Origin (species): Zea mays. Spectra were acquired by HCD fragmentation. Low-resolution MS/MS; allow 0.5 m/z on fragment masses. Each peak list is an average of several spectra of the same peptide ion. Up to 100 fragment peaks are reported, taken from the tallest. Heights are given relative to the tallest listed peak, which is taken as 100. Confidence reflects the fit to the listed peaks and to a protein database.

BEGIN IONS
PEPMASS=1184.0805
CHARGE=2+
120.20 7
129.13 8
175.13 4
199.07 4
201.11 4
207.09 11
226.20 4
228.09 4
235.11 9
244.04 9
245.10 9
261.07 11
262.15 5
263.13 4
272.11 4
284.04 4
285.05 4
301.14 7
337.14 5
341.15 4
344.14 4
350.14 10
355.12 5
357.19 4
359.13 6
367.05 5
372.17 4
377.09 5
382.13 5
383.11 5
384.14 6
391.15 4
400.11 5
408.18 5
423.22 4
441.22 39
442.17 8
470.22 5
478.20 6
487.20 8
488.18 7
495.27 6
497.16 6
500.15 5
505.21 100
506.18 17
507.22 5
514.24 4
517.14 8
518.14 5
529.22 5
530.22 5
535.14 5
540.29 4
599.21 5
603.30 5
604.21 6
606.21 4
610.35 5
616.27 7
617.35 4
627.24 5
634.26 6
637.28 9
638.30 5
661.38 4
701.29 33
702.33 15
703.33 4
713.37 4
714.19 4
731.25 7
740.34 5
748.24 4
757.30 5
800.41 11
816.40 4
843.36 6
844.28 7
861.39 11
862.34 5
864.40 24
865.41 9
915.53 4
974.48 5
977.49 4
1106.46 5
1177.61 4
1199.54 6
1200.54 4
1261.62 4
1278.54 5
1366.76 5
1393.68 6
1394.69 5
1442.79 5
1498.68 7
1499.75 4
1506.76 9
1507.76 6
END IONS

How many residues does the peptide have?
21 residues in total.

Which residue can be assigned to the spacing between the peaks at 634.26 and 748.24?
That is a gap of 113.98, so it matches asparagine (N) (residue mass 114.04).

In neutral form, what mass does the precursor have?
Take the m/z, subtract 1.00728, multiply what remains by 2, and you get 2366.146 Da.

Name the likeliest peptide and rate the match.
SFDQGVNILDTAEIYPVPM[+15.9949]NK
Reliability: confident

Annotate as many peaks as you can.
y4 (505.21); y6 (701.29); y7 (864.40); y4 isotope (506.18); y6 isotope (702.33); a2 (207.09); y2 (261.07); b8 (861.39); b3 (350.14); y2-NH3 (244.04); y13 (1506.76); b2 (235.11); y7 isotope (865.41); y1-H2O (129.13); b5-H2O (517.14); y4-H2O (487.20); imm(F) (120.20); b8-NH3 (844.28); b6-H2O (616.27); b7-NH3 (731.25); y12 (1393.68); y13 isotope (1507.76); y5 (604.21); b4 (478.20); b6 (634.26); b8-H2O (843.36); y12 isotope (1394.69); y11 (1278.54); b5 (535.14); b9 (974.48); y9 (1106.46); y3 (408.18); b8 isotope (862.34); y8 (977.49); b7 (748.24); y10 (1177.61); a6 (606.21); y3-NH3 (391.15)